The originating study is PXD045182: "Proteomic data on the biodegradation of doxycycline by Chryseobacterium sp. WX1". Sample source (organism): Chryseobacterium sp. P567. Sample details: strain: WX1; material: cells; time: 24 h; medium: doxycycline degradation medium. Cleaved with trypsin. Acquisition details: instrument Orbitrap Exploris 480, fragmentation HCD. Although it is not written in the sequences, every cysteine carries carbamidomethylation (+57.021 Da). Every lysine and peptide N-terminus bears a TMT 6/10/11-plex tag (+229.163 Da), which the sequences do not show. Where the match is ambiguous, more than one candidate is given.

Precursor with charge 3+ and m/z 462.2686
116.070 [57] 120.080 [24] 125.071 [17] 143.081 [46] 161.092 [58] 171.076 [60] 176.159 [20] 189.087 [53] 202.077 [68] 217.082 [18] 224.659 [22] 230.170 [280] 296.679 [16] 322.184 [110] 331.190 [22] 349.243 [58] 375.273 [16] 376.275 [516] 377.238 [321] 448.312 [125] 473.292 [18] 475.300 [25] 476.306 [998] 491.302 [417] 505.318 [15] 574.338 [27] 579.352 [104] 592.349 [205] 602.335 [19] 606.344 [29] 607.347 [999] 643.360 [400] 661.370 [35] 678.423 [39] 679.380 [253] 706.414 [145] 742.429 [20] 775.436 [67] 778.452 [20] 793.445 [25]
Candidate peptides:
#1 FVMVSTDK [confident]
Modifications: only the fixed ones
Elemental formula: C57[13C]8H107N11[15N]2O17S
Theoretical neutral mass: 1383.7838 Da
Cleavages seen: 7 of 7
Order not fixed by the main ion series: none
What each peak is:
  120.080 Imm-F
  161.092 ST-CO internal
  171.076 ST-H2O internal
  189.087 ST internal
  217.082 TD internal
  230.170 cleaved tag
  296.679 y(3)++
  331.190 y(4)-H2O++
  349.243 a(1)
  376.275 y(1)
  377.238 b(1)
  448.312 a(2)
  473.292 y(2)-H2O
  476.306 b(2)
  491.302 y(2)
  574.338 y(3)-H2O
  579.352 a(3)
  592.349 y(3)
  607.347 b(3)
  661.370 y(4)-H2O
  678.423 a(4)
  679.380 y(4)
  706.414 b(4)
  775.436 b(5)-H2O
  778.452 y(5)
  793.445 b(5)